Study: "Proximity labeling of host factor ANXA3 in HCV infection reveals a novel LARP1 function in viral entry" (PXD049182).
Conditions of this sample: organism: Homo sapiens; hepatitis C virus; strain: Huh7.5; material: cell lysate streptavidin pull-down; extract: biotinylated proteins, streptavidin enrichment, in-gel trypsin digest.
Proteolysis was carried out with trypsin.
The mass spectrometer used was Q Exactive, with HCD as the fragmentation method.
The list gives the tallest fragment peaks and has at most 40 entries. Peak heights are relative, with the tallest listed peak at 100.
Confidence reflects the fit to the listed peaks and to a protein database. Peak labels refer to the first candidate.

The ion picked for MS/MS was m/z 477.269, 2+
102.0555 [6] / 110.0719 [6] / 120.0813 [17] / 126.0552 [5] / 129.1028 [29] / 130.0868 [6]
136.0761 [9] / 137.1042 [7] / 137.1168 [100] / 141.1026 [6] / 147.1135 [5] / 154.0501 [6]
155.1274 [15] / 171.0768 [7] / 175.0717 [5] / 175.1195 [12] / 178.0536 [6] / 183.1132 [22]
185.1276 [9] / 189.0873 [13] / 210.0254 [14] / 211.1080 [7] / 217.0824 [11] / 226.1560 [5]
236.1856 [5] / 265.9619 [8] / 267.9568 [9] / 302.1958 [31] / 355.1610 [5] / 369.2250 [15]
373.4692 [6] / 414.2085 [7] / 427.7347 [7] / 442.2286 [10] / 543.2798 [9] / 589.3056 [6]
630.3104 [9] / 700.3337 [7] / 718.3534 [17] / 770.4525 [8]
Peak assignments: 155.1274: y1, 302.1958: y2, 589.3056: y5, 718.3534: y6, 427.7347: y7^2+, 236.1856: b2, 137.1168: y1-H2O, 102.0555: immonium E, 120.0813: immonium F
Peptide call: VK(+8.01)ETADFK(+8.01)
How sure: 99%
PTMs: a heavy SILAC label on K2 and a heavy SILAC label on K8 | Formula: C30[13C]12H68N6[15N]4O14 | Monoisotopic mass: 952.5200 Da | Observed mass: 952.523 Da